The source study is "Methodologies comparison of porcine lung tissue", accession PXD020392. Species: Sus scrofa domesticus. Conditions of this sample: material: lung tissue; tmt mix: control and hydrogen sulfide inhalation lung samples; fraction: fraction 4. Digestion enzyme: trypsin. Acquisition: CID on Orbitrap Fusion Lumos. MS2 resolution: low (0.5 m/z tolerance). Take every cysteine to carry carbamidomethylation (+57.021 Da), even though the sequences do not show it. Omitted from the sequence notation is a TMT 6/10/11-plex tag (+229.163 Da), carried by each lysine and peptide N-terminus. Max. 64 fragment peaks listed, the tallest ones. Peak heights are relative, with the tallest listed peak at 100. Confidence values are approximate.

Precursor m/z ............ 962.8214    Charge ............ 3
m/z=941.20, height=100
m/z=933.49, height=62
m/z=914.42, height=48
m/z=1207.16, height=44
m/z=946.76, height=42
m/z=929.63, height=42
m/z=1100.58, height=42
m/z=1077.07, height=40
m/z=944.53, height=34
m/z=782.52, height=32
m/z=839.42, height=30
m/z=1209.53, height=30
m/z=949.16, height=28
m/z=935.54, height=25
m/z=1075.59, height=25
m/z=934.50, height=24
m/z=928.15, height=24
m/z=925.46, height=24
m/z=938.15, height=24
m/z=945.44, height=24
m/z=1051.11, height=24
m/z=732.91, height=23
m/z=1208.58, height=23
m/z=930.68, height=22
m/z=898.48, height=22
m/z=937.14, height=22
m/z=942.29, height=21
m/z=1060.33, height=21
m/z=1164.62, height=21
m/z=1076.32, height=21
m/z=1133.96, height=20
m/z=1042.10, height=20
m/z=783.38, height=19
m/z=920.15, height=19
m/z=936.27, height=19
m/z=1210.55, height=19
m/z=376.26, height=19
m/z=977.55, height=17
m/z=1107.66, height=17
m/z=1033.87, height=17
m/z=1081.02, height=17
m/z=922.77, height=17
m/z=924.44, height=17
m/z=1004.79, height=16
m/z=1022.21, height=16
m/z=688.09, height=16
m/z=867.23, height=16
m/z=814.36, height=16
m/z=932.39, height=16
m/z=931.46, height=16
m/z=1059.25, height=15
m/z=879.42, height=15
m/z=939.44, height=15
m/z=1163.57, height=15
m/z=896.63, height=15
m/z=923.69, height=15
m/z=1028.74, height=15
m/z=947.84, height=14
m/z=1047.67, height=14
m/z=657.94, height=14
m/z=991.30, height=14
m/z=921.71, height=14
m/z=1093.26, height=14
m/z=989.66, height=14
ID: SGPFELEAFYSDPQGVPYPEAK 90%
Chemical formula: C129[13C]8H198N26[15N]2O40
Calculated monoisotopic mass: 2885.4529 Da
Share of listed intensity explained: 16%
Cleavages seen: 7 of 21
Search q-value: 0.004
Precursor neutral mass: 2885.442 Da
Order not shown by the fragments: S1-P3, F4-E7, F9-G15, P17-Y18, P19-A21
Interpreted peaks:
376.26 → y1
933.49 → y6
914.42 → y14^2+
1208.58 → y19^2+
989.66 → b7
928.15 → b15^2+
977.55 → b16^2+
1107.66 → b18^2+
934.50 → y6 13C